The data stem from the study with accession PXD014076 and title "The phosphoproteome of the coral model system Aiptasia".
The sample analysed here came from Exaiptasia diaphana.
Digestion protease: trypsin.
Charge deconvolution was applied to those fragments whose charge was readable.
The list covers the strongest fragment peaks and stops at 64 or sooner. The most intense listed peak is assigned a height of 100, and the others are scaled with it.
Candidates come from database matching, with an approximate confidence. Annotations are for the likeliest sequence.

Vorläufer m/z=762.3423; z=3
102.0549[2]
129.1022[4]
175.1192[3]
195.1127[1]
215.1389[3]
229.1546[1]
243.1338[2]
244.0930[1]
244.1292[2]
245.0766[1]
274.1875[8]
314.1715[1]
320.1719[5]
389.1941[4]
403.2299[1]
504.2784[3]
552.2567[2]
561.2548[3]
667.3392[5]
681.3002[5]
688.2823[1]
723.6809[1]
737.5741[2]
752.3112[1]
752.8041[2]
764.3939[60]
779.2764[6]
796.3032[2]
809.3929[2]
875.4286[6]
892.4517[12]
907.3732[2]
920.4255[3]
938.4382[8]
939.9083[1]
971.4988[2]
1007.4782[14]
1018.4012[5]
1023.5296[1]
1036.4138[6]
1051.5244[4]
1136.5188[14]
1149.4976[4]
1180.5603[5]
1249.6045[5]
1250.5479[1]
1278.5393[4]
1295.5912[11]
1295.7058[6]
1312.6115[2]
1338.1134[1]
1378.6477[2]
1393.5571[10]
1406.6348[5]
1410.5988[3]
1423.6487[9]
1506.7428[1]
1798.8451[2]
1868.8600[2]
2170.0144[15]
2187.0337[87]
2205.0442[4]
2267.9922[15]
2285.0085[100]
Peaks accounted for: y1 (175.1192); y2 (274.1875); y3 (403.2299); y4 (504.2784); y5 (667.3392); y6 (764.3939); y7 (892.4517); y8 (1007.4782); y9 (1136.5188); y10 (1249.6045); y11 (1378.6477); y12 (1506.7428); y14 (1798.8451); b2 (320.1719); b5 (779.2764); b6 (907.3732); b7 (1036.4138); b8 (1149.4976); b9 (1278.5393); b10 (1393.5571); y4-NH3 2+ (244.1292); y7-NH3 (875.4286); b3-H3PO4 (389.1941); b4-H3PO4 (552.2567); b5-H3PO4 (681.3002); b6-H3PO4 (809.3929); b7-H3PO4 (938.4382); b7-H2O (1018.4012); b8-H3PO4 (1051.5244); b9-H3PO4 (1180.5603); b10-H3PO4 (1295.5912); b10-H2O 2+ (688.2823); b11-H3PO4 (1423.6487); b11-H2O 2+ (752.3112); b11-NH3 2+ (752.8041); a9 (1250.5479); precursor (2285.0085); internal EI-CO (215.1389); internal EI (243.1338); internal DQ (244.0930); internal ED (245.0766); immonium E (102.0549)
Possible peptides:
1. RYS[Phospho]YEKEIEDQPYTEVR, confident, 99%
Modified residues: phosphorylation on S3
Molecular formula: C97H146N25O37P
Calculated monoisotopic mass: 2284.0049 Da
Error: +0.1 ppm
Matched intensity: 68%
Bonds covered: 14 of 16
Neutral mass: 2284.005 Da